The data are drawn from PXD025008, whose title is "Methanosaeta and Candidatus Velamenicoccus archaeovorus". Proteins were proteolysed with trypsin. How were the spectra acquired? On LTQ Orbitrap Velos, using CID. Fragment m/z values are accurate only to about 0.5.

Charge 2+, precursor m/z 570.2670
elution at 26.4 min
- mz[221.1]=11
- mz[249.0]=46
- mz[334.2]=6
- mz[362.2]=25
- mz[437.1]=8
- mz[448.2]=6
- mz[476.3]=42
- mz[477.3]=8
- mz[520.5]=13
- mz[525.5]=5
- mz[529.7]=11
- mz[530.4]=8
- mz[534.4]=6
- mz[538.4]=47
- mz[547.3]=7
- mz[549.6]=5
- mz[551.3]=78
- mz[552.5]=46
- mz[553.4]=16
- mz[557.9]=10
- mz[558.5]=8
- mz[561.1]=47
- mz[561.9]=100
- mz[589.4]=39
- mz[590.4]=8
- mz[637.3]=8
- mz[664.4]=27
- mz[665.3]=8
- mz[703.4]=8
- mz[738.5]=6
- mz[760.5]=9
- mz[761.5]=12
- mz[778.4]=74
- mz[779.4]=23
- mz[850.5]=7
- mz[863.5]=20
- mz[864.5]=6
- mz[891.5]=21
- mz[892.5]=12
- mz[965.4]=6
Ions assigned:
y3 +M(+15.99)DR 437.1
y4 +N 551.3
y5 +L 664.4
y6 +N 778.4
y7 +I 891.5
b2 +(-17.03)-QH 249.0
b3 +I 362.2
b4 +N 476.3
b5 +L 589.4
b6 +N 703.4
b7 +M(+15.99) 850.5
b8 +D 965.4
y4-NH3 534.4
a2 221.1
a3 334.2
a4 448.2
p-H2O++ 561.1
b4 13C 477.3
b5 13C 590.4
y5 13C 665.3
y6 13C 779.4
y7 13C 892.5
Leading candidate: (-17.03)-QHINLNM(+15.99)DR 0.99
Formula: C46H74N16O16S | Theoretical neutral mass: 1138.5189 Da | Backbone bonds with an ion: 7 of 8 | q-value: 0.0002 | Measured neutral mass: 1138.519 Da | Order not fixed by the main ion series: Q1-H2